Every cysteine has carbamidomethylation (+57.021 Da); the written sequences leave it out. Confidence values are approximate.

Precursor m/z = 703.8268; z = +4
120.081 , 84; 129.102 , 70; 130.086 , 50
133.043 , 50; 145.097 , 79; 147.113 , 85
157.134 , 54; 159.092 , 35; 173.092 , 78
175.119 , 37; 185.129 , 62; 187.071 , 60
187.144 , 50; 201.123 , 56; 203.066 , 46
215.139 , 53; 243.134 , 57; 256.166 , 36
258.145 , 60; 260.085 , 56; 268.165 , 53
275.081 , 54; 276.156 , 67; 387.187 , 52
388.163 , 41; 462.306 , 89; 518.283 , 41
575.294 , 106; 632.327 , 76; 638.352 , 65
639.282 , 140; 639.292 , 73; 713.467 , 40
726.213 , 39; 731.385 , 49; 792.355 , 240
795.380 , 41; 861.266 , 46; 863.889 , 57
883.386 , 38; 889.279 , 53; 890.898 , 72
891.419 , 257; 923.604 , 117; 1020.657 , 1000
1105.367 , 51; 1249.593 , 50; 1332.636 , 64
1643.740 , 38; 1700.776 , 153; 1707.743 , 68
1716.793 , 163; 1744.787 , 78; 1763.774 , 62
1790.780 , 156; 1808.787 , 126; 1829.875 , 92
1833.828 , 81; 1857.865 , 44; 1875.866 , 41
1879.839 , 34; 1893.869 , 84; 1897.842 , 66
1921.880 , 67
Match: ATLEVGNVMPVGAM[Oxidation]PEGTIVCNLEEK and a calcium ion in place of two protons (+37.947 Da), position not fixed by the fragments (0.30) or ATLEVGNVM[Oxidation]PVGAMPEGTIVCNLEEK + a calcium ion in place of two protons (+37.947 Da) (site open) (0.10)
Positional isomers that this scan does not fully resolve.
Measured neutral mass: 2811.278 Da
Fragment matches (best match):
120.081 , 84 = none; 129.102 , 70 = y1-H2O+; 130.086 , 50 = y1-NH3+
133.043 , 50 = immonium C(cam); 145.097 , 79 = a2+; 147.113 , 85 = y1+
157.134 , 54 = none; 159.092 , 35 = none; 173.092 , 78 = b2+
175.119 , 37 = none; 185.129 , 62 = none; 187.071 , 60 = none
187.144 , 50 = none; 201.123 , 56 = none; 203.066 , 46 = none
215.139 , 53 = none; 243.134 , 57 = none; 256.166 , 36 = none
258.145 , 60 = y2-H2O+; 260.085 , 56 = none; 268.165 , 53 = b3-H2O+
275.081 , 54 = none; 276.156 , 67 = y2+; 387.187 , 52 = y3-H2O+
388.163 , 41 = int(CNL); 462.306 , 89 = none; 518.283 , 41 = y4+
575.294 , 106 = none; 632.327 , 76 = y5+; 638.352 , 65 = none
639.282 , 140 = none; 639.292 , 73 = none; 713.467 , 40 = none
726.213 , 39 = none; 731.385 , 49 = none; 792.355 , 240 = y6+
795.380 , 41 = none; 861.266 , 46 = none; 863.889 , 57 = none
883.386 , 38 = none; 889.279 , 53 = none; 890.898 , 72 = none
891.419 , 257 = y7+; 923.604 , 117 = none; 1020.657 , 1000 = none
1105.367 , 51 = none; 1249.593 , 50 = none; 1332.636 , 64 = none
1643.740 , 38 = b17-CH4SO+; 1700.776 , 153 = none; 1707.743 , 68 = b17+
1716.793 , 163 = none; 1744.787 , 78 = b18-CH4SO+; 1763.774 , 62 = none
1790.780 , 156 = b18-H2O+; 1808.787 , 126 = b18+; 1829.875 , 92 = none
1833.828 , 81 = y17-CH4SO+; 1857.865 , 44 = b19-CH4SO+; 1875.866 , 41 = none
1879.839 , 34 = y17-H2O+; 1893.869 , 84 = a19+; 1897.842 , 66 = y17+
1921.880 , 67 = b19+

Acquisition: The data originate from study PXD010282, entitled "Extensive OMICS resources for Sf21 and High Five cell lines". Species in the dataset: Spodoptera frugiperda and Trichoplusia ni. Proteogenomic resource study building genome assemblies and gene predictions for the insect cell lines Sf21 (Spodoptera frugiperda) and High Five (Trichoplusia ni). Deep proteomes of each cell line were acquired to validate predicted genes; there is no experimental treatment. Enzymatic digestion was performed using trypsin. Fragment m/z values are singly charged equivalents where a charge could be assigned, and as recorded otherwise.